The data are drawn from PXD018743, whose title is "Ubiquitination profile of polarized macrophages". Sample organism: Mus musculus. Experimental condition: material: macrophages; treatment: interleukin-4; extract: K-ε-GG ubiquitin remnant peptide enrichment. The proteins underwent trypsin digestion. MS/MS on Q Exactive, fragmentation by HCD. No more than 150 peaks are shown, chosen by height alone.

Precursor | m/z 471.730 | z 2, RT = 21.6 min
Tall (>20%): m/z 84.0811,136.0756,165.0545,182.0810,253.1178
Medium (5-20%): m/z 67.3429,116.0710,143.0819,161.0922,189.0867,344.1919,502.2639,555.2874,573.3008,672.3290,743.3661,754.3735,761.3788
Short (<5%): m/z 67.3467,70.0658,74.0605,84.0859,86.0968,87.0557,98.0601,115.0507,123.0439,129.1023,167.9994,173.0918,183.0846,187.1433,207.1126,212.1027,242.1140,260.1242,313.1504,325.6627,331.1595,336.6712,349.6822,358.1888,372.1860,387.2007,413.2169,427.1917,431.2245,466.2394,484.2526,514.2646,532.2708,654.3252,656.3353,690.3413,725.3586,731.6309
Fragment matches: y1 = 182.0810, y2 = 253.1178, y6 = 754.3735, b2 = 189.0867, b3 = 431.2245, b4 = 532.2708, b6 = 690.3413, b7 = 761.3788, b3-H2O = 413.2169, b4-H2O = 514.2646, b6-H2O = 672.3290, b6-H2O++ = 336.6712, b7-H2O = 743.3661, b7-H2O++ = 372.1860, a2 = 161.0922, internal TA = 173.0918, internal TGT-H2O = 242.1140, internal TGT = 260.1242, internal TGTA = 331.1595, internal TK(+114.04) = 344.1919, internal TK(+114.04)TG = 502.2639, Imm-T = 74.0605, Imm-Y = 136.0756, y1 isotope = 183.0846
Leading candidate: STK(+114.04)TGTAY [almost certain]
Mods: a diglycine remnant of ubiquitin on K3
Chemical formula: C39H63N11O16
Intensity explained: 61%
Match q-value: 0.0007
Protein: Probable ATP-dependent RNA helicase DDX5 (Ddx5, Q61656)
Neutral mass: 941.445 Da
Stretches of unproven order: S1-T2, G5-T6